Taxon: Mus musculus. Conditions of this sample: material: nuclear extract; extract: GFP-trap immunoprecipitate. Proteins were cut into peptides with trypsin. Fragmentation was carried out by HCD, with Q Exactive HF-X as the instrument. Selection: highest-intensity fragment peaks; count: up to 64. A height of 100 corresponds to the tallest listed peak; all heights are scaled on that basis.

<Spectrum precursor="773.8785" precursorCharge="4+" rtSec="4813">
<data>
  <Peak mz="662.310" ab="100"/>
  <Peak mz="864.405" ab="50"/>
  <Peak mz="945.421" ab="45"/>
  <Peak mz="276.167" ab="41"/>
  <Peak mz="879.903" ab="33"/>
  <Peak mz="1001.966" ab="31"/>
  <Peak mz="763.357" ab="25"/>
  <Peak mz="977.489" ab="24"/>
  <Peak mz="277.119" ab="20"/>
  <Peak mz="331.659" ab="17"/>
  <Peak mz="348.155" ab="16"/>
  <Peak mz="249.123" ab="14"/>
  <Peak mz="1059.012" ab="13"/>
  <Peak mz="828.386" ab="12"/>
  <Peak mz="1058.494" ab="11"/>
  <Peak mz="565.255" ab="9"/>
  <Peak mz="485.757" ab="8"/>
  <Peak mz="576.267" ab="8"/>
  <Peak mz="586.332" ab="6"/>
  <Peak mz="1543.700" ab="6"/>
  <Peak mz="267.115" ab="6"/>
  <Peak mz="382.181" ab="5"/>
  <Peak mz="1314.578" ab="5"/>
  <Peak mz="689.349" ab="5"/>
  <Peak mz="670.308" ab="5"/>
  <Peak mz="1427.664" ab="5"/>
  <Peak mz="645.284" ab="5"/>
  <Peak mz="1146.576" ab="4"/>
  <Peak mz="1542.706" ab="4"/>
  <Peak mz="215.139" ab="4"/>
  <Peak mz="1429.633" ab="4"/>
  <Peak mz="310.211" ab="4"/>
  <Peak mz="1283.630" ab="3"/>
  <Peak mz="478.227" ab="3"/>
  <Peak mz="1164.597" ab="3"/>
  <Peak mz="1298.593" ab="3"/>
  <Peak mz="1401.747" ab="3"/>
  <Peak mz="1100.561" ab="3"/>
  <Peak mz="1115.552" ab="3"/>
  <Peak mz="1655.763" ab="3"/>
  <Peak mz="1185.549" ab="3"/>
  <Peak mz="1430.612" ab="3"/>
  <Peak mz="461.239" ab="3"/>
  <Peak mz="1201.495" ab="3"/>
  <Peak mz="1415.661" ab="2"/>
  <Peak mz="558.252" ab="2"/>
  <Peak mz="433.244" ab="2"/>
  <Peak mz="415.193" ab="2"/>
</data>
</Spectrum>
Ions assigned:
662.310 → y6
864.405 → y8
945.421 → b16^2
276.167 → y2
879.903 → b15^2
1001.966 → b17^2
763.357 → y7
977.489 → y9
277.119 → b2
331.659 → y6^2
348.155 → b3
249.123 → a2
565.255 → y5
576.267 → b5
1543.700 → b13
382.181 → y7^2
689.349 → b6
645.284 → y6-NH3
1146.576 → b10
215.139 → internal LT
1283.630 → b11
478.227 → y4
461.239 → b4
558.252 → b5-H2O
433.244 → a4
Top hit: FEALDIEKAEHMETNMLILTTPSSDTR
ID confidence: 99%
Runners-up: -
Chemical formula: C132H214N34O47S2 | Calculated mass: 3091.4842 Da | Neutral mass: 3091.485 Da | Order not fixed by the main ion series: F1-E2, E7-E10, M12-E13, T14-N15, S24-D25, T26-R27